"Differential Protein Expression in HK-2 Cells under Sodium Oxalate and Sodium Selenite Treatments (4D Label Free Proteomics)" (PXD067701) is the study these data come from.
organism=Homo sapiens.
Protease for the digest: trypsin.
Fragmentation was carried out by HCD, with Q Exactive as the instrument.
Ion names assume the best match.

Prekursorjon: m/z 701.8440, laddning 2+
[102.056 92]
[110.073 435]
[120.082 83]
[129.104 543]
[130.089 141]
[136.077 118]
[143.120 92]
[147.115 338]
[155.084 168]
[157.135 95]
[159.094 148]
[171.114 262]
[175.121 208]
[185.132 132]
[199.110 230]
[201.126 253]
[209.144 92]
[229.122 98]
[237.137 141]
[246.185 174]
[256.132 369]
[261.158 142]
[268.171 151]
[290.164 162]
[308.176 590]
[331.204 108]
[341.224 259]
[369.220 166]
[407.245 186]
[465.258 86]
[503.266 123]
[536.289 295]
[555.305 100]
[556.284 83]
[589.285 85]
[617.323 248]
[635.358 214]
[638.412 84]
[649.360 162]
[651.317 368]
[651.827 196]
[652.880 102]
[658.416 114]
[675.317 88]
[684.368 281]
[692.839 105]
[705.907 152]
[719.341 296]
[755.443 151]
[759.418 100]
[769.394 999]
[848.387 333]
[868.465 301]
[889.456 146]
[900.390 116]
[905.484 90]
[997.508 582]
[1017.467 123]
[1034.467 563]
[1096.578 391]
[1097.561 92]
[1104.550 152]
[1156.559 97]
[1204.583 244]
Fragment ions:
147.115 y1 +K
261.158 y2 +N
503.266 y4 +NQ
719.341 y6 +SE
848.387 y7 +E
1034.467 y8 +W
1204.583 y10 +GL
651.317 y11²⁺ +P
199.110 b2 +TP
256.132 b3 +G
369.220 b4 +L
555.305 b5 +W
129.104 y1-H2O
130.089 y1-NH3
171.114 a2
341.224 a4
692.839 p-H2O²⁺
268.171 PGL internal
102.056 imm(E)
159.094 imm(W)
Match: TPGLWESENQNK
Probability correct: 99%
Molecular formula: C60H91N17O22 | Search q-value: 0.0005 | Protein match: Ras-related protein Rab-18 (RAB18, Q9NP72) | Taxon: Homo sapiens | Order not fixed by the main ion series: S7-E8, N9-Q10